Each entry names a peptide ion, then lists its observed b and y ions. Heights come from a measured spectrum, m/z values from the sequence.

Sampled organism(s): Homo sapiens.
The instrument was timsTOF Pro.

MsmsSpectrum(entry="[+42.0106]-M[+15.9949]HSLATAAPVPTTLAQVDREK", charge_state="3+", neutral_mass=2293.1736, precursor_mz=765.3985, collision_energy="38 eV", peak_list={264.1178: (0.47, "b4^2+"), 385.6787: (0.47, "b7^2+"), 414.1442: (0.10, "b3"), 421.1973: (0.57, "b8^2+"), 432.2565: (0.27, "y3"), 469.7237: (0.51, "b9^2+"), 479.7694: (0.68, "y8^2+"), 527.2283: (0.33, "b4"), 530.2933: (0.41, "y9^2+"), 547.2834: (0.34, "y4"), 598.2654: (0.54, "b5"), 629.3435: (0.49, "y11^2+"), 646.3519: (0.54, "y5"), 699.3130: (0.50, "b6"), 727.4041: (1.00, "y13^2+"), 762.9227: (0.39, "y14^2+"), 770.3502: (0.47, "b7"), 774.4105: (0.45, "y6"), 798.4412: (0.40, "y15^2+"), 841.3873: (0.45, "b8"), 845.4476: (0.38, "y7"), 848.9650: (0.36, "y16^2+"), 884.4836: (0.42, "y17^2+"), 938.4400: (0.22, "b9"), 958.5316: (0.18, "y8"), 1037.5084: (0.27, "b10"), 1059.5793: (0.17, "y9"), 1160.6270: (0.30, "y10"), 1257.6797: (0.25, "y11")})

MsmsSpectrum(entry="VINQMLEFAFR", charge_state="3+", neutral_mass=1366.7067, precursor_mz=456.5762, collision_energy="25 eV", peak_list={322.1874: (0.60, "y2"), 327.2027: (0.76, "b3"), 393.2245: (0.69, "y3"), 455.2613: (0.47, "b4"), 540.2929: (0.58, "y4"), 586.3018: (1.00, "b5"), 669.3355: (0.61, "y5"), 782.4196: (0.66, "y6"), 913.4600: (0.54, "y7")})

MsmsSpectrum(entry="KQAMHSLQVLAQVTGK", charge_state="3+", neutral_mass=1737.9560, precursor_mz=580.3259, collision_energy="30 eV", peak_list={298.6523: (0.97, "b5^2+"), 305.1819: (0.78, "y3"), 398.7104: (0.86, "b7^2+"), 404.2504: (0.15, "y4"), 459.2384: (0.46, "b4"), 462.7396: (1.00, "b8^2+"), 512.2739: (0.74, "b9^2+"), 532.3090: (0.78, "y5"), 568.8159: (0.60, "b10^2+"), 596.2973: (0.34, "b5"), 603.3461: (0.97, "y6"), 604.3344: (0.41, "b11^2+"), 668.3637: (0.77, "b12^2+"), 683.3293: (0.66, "b6"), 716.4301: (0.63, "y7"), 717.8979: (0.89, "b13^2+"), 741.9085: (0.56, "y14^2+"), 768.4218: (0.33, "b14^2+"), 796.4134: (0.22, "b7"), 815.4985: (0.35, "y8"), 924.4720: (0.45, "b8"), 943.5571: (0.50, "y9"), 1207.6616: (0.23, "b11"), 1335.7202: (0.28, "b12")})

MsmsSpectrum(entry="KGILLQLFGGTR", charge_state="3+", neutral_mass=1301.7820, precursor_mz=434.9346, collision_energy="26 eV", peak_list={390.2096: (1.00, "y4"), 412.2918: (0.72, "b4"), 537.2780: (0.98, "y5"), 650.3621: (0.70, "y6"), 653.4344: (0.47, "b6"), 766.5186: (0.99, "b7"), 778.4206: (0.74, "y7")})

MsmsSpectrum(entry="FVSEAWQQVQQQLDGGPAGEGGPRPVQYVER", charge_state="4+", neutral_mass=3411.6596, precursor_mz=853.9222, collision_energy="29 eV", peak_list={463.2187: (0.39, "b4"), 534.2559: (0.07, "b5"), 566.2933: (0.39, "y4"), 693.8599: (0.29, "y12^2+"), 694.3519: (0.62, "y5"), 720.3351: (0.74, "b6"), 722.3706: (0.48, "y13^2+"), 757.8892: (0.49, "y14^2+"), 806.4155: (0.58, "y15^2+"), 834.9263: (0.62, "y16^2+"), 848.3937: (0.36, "b7"), 863.4370: (1.00, "y17^2+"), 890.4730: (0.29, "y7"), 920.9504: (0.80, "y18^2+"), 976.4523: (0.44, "b8"), 977.4925: (0.64, "y19^2+"), 1041.5217: (0.71, "y20^2+"), 1075.5208: (0.39, "b9"), 1105.5510: (0.48, "y21^2+"), 1203.5793: (0.13, "b10"), 1331.6379: (0.31, "b11")})

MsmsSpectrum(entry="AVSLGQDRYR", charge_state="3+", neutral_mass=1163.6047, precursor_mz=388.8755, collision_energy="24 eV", peak_list={247.6453: (0.36, "y3^2+"), 338.1823: (0.15, "y2"), 369.1881: (0.49, "y5^2+"), 397.6988: (1.00, "y6^2+"), 454.2408: (0.38, "y7^2+"), 494.2834: (0.24, "y3"), 497.7569: (0.96, "y8^2+"), 547.2911: (0.58, "y9^2+"), 609.3104: (0.43, "y4"), 737.3689: (0.24, "y5"), 794.3904: (0.33, "y6")})

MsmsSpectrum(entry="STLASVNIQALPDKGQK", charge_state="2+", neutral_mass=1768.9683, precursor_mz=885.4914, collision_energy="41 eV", peak_list={302.1711: (0.72, "b3"), 332.1928: (0.64, "y3"), 373.2082: (0.40, "b4"), 460.2402: (1.00, "b5"), 460.2878: (0.50, "y4"), 575.3148: (0.40, "y5"), 672.3675: (0.52, "y6"), 673.3515: (0.43, "b7"), 785.4516: (0.47, "y7"), 786.4356: (0.79, "b8"), 856.4887: (0.47, "y8"), 914.4942: (0.49, "b9"), 984.5473: (0.26, "y9"), 985.5313: (0.34, "b10"), 1097.6313: (0.27, "y10"), 1098.6154: (0.37, "b11"), 1310.6951: (0.68, "b13"), 1310.7427: (0.58, "y12"), 1468.8118: (0.15, "y14")})